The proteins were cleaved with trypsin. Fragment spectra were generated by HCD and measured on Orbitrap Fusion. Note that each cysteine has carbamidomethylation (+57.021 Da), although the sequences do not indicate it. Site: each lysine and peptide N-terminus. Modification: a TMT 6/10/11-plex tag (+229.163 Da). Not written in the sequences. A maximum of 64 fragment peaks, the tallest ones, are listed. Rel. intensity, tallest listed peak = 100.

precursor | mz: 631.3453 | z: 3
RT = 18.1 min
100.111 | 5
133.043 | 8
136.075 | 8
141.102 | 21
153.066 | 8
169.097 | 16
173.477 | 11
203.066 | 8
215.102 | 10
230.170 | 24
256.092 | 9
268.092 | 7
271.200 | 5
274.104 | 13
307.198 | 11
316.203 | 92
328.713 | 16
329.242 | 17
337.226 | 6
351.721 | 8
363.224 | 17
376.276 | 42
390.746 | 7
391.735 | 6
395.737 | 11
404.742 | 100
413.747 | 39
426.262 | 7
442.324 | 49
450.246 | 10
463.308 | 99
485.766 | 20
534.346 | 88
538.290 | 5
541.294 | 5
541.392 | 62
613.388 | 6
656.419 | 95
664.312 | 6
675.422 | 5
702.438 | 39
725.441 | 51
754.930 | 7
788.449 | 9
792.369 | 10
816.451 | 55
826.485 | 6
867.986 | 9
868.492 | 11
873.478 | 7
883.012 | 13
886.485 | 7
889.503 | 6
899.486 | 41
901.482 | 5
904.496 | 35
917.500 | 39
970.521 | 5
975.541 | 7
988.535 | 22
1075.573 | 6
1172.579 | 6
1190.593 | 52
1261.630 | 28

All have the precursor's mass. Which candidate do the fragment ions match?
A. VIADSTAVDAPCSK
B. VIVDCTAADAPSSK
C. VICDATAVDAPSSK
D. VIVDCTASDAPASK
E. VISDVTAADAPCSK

Answer D: VIVDCTASDAPASK. b and y ion matches: 5 for A, 11 for B, 4 for C, 18 for D and 4 for E.

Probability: 0.99
Labelled peaks: 376.276 y1; 463.308 y2; 534.346 y3; 316.203 y4++; 702.438 y5; 351.721 y5++; 904.496 y7; 975.541 y8; 329.242 b1; 442.324 b2; 541.392 b3; 656.419 b4; 816.451 b5; 917.500 b6; 988.535 b7; 1075.573 b8; 1190.593 b9; 1261.630 b10; 613.388 y4-H2O; 307.198 y4-H2O++; 886.485 y7-H2O; 899.486 b6-H2O; 970.521 b7-H2O; 1172.579 b9-H2O; 889.503 a6; 141.102 internal AP-CO; 169.097 internal AP; 203.066 internal SD; 215.102 internal VD; 256.092 internal ASD-H2O; 274.104 internal ASD; 133.043 imm(C(cam)); 230.170 whole tag